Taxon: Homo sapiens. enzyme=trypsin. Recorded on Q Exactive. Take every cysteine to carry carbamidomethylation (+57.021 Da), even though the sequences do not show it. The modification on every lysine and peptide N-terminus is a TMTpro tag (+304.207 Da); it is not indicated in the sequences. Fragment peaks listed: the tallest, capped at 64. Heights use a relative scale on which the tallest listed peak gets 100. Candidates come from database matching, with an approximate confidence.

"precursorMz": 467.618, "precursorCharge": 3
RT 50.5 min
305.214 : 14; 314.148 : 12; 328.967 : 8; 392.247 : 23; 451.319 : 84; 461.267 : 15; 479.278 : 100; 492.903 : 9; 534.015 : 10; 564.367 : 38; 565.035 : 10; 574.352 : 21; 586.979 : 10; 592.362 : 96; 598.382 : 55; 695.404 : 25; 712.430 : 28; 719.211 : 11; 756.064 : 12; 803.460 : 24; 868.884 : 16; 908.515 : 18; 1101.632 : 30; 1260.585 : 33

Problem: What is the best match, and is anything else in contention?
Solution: {"SSLPNFK": "near certain"}

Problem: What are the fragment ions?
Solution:
305.214: intact tag
392.247: b1
451.319: y1
461.267: b2-H2O
479.278: b2
564.367: a3
574.352: b3-H2O
592.362: b3
598.382: y2
695.404: y3-NH3
712.430: y3
803.460: b5

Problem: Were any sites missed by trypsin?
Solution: No missed sites.